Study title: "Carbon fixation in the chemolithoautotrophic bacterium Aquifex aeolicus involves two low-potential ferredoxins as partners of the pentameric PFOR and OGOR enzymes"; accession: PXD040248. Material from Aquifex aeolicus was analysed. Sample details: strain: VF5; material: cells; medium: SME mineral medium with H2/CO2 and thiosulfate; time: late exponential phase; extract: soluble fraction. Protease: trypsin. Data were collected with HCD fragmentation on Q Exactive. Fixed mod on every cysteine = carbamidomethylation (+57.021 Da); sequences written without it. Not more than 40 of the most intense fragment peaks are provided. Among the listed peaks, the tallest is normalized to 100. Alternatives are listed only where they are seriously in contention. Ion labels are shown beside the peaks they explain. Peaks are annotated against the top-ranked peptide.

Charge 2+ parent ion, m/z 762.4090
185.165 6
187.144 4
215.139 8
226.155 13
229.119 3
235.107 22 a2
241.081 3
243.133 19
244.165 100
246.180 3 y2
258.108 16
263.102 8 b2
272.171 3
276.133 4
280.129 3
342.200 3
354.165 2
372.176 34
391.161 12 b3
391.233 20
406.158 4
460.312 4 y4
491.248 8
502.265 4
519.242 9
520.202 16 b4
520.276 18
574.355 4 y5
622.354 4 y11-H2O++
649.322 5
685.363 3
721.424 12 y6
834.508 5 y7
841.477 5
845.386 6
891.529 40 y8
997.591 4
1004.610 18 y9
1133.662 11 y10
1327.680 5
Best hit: DFQEIGLFNTLVK
Conf.: confident, 99%
Mods: none
Molecular formula: C71H110N16O21
Share of listed intensity explained: 34%
Source protein: Response regulatory domain-containing protein (aq_601, O66860)
Residues: 118-130
Organism: Aquifex aeolicus
Measured neutral mass: 1522.803 Da
Order taken from the database: D1-F2, T10-L11, V12-K13
Probably co-isolated: RLEIISEIEDEICGENIPR (3+), giving 272.171 [y2], 685.363 [y6], 841.477 [b7], 845.386 [y7], 1327.680 [b11]